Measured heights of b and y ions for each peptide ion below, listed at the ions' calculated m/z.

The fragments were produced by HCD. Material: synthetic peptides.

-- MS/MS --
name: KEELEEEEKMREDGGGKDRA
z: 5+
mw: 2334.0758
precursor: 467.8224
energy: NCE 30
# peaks
245.143=3.6 y_4++
246.156=6.2 y_2
258.145=8.1 b_2
273.653=2.5 y_5++
302.164=5.5 y_6++
330.675=42.9 y_7++
361.183=20.9 y_3
387.187=31.2 b_3
388.188=12.2 y_8++
397.856=9.9 y_11+++
440.554=22.0 y_12+++
477.898=24.7 b_11+++
483.569=47.7 y_13+++
500.271=57.1 b_4
520.912=55.1 b_12+++
526.583=52.1 y_14+++
530.760=7.9 y_10++
559.254=6.6 b_13+++
569.597=100.0 y_15+++
596.280=18.6 y_11++
612.611=37.8 y_16+++
616.276=5.8 b_16+++
629.314=22.6 b_5
650.306=16.5 y_17+++
660.328=23.8 y_12++
660.342=23.8 y_7
724.849=7.6 y_13++
758.357=9.0 b_6
789.370=4.4 y_14++
853.892=3.1 y_15++

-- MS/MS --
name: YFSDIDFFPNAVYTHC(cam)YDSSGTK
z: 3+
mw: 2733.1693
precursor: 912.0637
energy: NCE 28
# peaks
147.113=3.1 y_1
248.160=1.6 y_2
305.182=4.1 y_3
311.139=42.1 b_2
392.214=3.0 y_4
398.171=9.0 b_3
479.246=13.2 y_5
513.198=25.6 b_4
527.717=2.8 y_9++
578.240=12.3 y_10++
594.273=3.4 y_6
626.282=5.0 b_5
659.772=4.4 y_11++
709.306=3.2 y_12++
741.309=4.4 b_6
744.825=4.1 y_13++
757.336=3.4 y_7
801.846=4.1 y_14++
850.373=100.0 y_15++
888.377=3.9 b_7
917.367=8.6 y_8
923.907=37.4 y_16++
997.441=22.1 y_17++
1035.446=1.7 b_8
1054.426=10.2 y_9
1054.955=39.4 y_18++
1111.497=11.6 y_19++
1155.474=11.7 y_10
1169.010=6.6 y_20++
1212.526=32.4 y_21++
1286.060=2.5 y_22++
1318.537=20.2 y_11
1417.605=6.6 y_12
1488.642=3.9 y_13
1602.685=3.0 y_14
1699.738=15.3 y_15
1846.807=1.3 y_16

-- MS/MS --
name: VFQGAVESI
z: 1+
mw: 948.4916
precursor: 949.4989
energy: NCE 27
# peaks
132.102=2.4 y_1
219.134=2.6 y_2
247.144=12.5 b_2
348.177=8.8 y_3
375.203=40.0 b_3
432.224=15.8 b_4
447.245=5.5 y_4
503.261=100.0 b_5
518.282=2.9 y_5
575.304=8.3 y_6
602.330=49.9 b_6
703.362=25.3 y_7
731.372=27.9 b_7
818.404=10.1 b_8
850.430=4.6 y_8